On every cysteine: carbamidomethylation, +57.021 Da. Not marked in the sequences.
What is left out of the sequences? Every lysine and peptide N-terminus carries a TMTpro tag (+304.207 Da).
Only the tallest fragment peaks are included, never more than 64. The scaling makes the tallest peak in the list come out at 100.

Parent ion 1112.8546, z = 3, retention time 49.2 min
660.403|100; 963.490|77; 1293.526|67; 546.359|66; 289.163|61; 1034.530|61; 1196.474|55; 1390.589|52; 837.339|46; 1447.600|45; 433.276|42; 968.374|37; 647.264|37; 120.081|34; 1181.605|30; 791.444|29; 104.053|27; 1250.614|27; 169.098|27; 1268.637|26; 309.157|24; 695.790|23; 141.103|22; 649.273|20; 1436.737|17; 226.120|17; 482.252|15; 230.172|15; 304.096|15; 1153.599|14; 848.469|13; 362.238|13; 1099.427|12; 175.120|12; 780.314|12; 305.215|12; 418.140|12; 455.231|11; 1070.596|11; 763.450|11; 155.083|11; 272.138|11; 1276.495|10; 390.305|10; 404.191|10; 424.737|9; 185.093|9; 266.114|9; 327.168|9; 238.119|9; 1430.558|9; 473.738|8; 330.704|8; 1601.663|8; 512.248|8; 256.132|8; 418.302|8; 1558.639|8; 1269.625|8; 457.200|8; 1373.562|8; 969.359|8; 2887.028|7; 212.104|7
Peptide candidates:
* GAINMGDAFSPAPAGTQGPPPMMGMNMNNR, 90%
Modified residues: only the fixed ones
Organism: Mus musculus
Stretches of unproven order: P11-A12, P13-N28
Interpreted peaks:
660.403|100 <b4>; 963.490|77 <b7>; 1293.526|67 <?>; 546.359|66 <b3>; 289.163|61 <y2>; 1034.530|61 <b8>; 1196.474|55 <?>; 1390.589|52 <?>; 837.339|46 <?>; 1447.600|45 <?>; 433.276|42 <b2>; 968.374|37 <?>; 647.264|37 <?>; 120.081|34 <immonium F>; 1181.605|30 <b9>; 791.444|29 <b5>; 104.053|27 <immonium M>; 1250.614|27 <b10-H2O>; 169.098|27 <internal-PA>; 1268.637|26 <b10>; 309.157|24 <?>; 695.790|23 <?>; 141.103|22 <internal-PA-CO>; 649.273|20 <?>; 1436.737|17 <b12>; 226.120|17 <internal-PAG>; 482.252|15 <?>; 230.172|15 <?>; 304.096|15 <internal-MGD>; 1153.599|14 <a9>; 848.469|13 <b6>; 362.238|13 <b1>; 1099.427|12 <?>; 175.120|12 <y1>; 780.314|12 <?>; 305.215|12 <intact tag>; 418.140|12 <internal-NMGD>; 455.231|11 <?>; 1070.596|11 <?>; 763.450|11 <a5>; 155.083|11 <internal-GP>; 272.138|11 <y2-NH3>; 1276.495|10 <?>; 390.305|10 <?>; 404.191|10 <?>; 424.737|9 <?>; 185.093|9 <internal-SP>; 266.114|9 <?>; 327.168|9 <internal-PAGT>; 238.119|9 <internal-SPA-H2O>; 1430.558|9 <?>; 473.738|8 <?>; 330.704|8 <?>; 1601.663|8 <?>; 512.248|8 <internal-PAGTQG>; 256.132|8 <internal-SPA>; 418.302|8 <?>; 1558.639|8 <?>; 1269.625|8 <?>; 457.200|8 <?>; 1373.562|8 <?>; 969.359|8 <?>; 2887.028|7 <?>; 212.104|7 <?>

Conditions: The specimen is from Mus musculus. The sample: material: medial prefrontal cortex. The proteins were cleaved with trypsin. For these measurements the instrument was Orbitrap Fusion Lumos.